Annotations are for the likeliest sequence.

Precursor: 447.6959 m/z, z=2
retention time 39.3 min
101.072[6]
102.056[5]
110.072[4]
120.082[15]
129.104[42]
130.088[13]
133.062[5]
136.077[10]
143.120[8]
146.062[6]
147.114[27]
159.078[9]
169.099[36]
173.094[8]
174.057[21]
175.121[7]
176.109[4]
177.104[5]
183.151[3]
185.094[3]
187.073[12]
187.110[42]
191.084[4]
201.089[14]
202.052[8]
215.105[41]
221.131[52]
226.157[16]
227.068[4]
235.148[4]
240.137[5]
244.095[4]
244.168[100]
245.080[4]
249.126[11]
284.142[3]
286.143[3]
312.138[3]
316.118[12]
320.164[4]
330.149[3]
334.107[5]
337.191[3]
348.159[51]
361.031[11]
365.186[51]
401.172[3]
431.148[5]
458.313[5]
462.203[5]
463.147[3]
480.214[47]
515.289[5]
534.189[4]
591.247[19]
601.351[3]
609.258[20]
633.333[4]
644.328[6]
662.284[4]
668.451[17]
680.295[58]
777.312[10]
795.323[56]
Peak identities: 147.11 is y1 +K, 365.19 is y2 +W[+31.9898], 480.21 is y3 +D, 609.26 is y4 +E, 680.30 is y5 +A, 795.32 is y6 +D, 215.11 is b2 +VD, 286.14 is b3 +A, 129.10 is y1-H2O, 130.09 is y1-NH3, 348.16 is y2-NH3, 462.20 is y3-H2O, 591.25 is y4-H2O, 662.28 is y5-H2O, 777.31 is y6-H2O, 187.11 is a2, 159.08 is internal DA-CO, 173.09 is internal AE-CO, 187.07 is internal DA, 201.09 is internal AE, 227.07 is internal ED-H2O, 245.08 is internal ED, 316.12 is internal DAE, 334.11 is internal DW[+31.9898], 431.15 is internal DAED, 534.19 is internal AEDW[+31.9898], 102.06 is imm. E
Rank 1: VDAEDW[+31.9898]K
Conf.: highly likely, 90%
Calculated monoisotopic mass: 893.3767 Da
Mass error: +0.6 ppm

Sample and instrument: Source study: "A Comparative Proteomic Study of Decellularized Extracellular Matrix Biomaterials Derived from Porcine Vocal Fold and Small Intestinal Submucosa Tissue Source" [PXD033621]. The sample was obtained from Sus scrofa. Sample conditions: material: small intestinal submucosa; treatment: decellularized (commercial). The peptides come from proteins digested with trypsin. Source instrument: Orbitrap Fusion.